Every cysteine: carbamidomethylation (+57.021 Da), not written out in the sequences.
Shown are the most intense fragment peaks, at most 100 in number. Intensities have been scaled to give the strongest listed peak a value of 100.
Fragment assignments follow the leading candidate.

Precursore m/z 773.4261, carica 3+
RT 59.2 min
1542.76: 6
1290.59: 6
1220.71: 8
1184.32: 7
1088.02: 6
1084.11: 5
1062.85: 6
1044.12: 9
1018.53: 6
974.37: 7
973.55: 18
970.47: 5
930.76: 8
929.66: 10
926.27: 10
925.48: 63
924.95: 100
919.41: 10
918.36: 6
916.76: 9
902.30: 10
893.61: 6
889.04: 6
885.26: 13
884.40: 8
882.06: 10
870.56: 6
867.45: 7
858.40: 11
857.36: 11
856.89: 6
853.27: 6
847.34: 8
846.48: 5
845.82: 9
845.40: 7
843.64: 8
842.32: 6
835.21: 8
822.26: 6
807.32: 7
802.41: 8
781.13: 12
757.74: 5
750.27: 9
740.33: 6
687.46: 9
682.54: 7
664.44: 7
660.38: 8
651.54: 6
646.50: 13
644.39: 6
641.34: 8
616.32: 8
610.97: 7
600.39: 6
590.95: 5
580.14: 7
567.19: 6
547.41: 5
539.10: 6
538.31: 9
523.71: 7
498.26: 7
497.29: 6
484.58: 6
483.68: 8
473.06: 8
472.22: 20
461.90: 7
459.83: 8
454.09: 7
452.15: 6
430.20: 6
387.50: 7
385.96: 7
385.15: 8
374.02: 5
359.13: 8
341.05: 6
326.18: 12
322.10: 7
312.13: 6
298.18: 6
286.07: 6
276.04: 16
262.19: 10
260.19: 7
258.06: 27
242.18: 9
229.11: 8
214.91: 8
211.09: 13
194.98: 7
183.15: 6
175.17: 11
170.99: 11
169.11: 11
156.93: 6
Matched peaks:
- y2, 260.19
- y3, 359.13
- y4, 472.22
- y6, 646.50
- y8, 919.41
- y9, 1018.53
- y10++, 567.19
- y11, 1220.71
- y11++, 610.97
- y15++, 845.82
- b2, 242.18
- b5++, 258.06
- b8, 857.36
- b9, 970.47
- b5-H2O, 497.29
- b5-NH3, 498.26
- y16++ or y8-NH3, 902.30
- y4 isotope, 473.06
Shortlist:
- KLEGSINDIKSDVCISSLVLK (99%)
Mods: only the fixed ones
Chemical formula: C100H176N26O34S
Calculated monoisotopic mass: 2317.2563 Da
Mass error: +0.1 ppm
Explained intensity: 19%
Bond coverage: 13 of 20
Protein match: Microcephalin (MCPH1, Q8NEM0)
Position in protein: 250-270
Protein's organism: Homo sapiens
Neutral mass: 2317.256 Da

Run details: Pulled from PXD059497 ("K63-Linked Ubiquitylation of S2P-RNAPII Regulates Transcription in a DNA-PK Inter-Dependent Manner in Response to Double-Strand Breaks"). Taxonomy: Homo sapiens. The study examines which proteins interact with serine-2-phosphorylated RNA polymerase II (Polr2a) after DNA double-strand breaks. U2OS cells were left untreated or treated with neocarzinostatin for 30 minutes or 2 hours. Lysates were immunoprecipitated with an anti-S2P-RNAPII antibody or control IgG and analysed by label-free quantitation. Conditions of this sample: strain: U2OS; material: cell lysate immunoprecipitate; treatment: untreated control; antibody: control IgG; extract: immunoprecipitation, on-bead digestion. Proteolytic enzyme: trypsin. MS/MS on Orbitrap Fusion Lumos, fragmentation by HCD. The fragment scans are low resolution (about ±0.5 m/z).